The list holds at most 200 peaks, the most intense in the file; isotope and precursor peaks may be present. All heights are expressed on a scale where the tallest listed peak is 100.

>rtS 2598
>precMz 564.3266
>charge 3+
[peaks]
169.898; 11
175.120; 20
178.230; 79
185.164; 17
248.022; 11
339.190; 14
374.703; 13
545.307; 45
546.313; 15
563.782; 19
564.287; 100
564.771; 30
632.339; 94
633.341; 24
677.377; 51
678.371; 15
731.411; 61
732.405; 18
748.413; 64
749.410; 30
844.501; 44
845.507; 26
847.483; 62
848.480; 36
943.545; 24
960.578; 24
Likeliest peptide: HLAGLGAGAVLVSGAELR (high)
Modified residues: none; Elemental formula: C74H127N23O22; Calculated mass: 1689.9526 Da; Explained intensity: 64%; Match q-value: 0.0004; Order not fixed by the main ion series: H1-G8, G14-L17
Fragment assignments: 175.120 [y1], 545.307 [y5], 632.339 [y6], 731.411 [y7], 844.501 [y8], 677.377 [b8], 339.190 [b8²⁺], 748.413 [b9], 847.483 [b10], 960.578 [b11], 546.313 [y5 M+1], 633.341 [y6 M+1], 749.410 [b9 M+1], 845.507 [y8 M+1], 848.480 [b10 M+1]

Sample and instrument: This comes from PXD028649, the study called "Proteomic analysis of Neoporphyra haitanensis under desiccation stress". This sample is of Pyropia haitanensis origin. Sample details: material: thalli; treatment: hydrated (control). Protease for the digest: trypsin. Spectra were acquired by HCD fragmentation; the instrument was Orbitrap Fusion Lumos.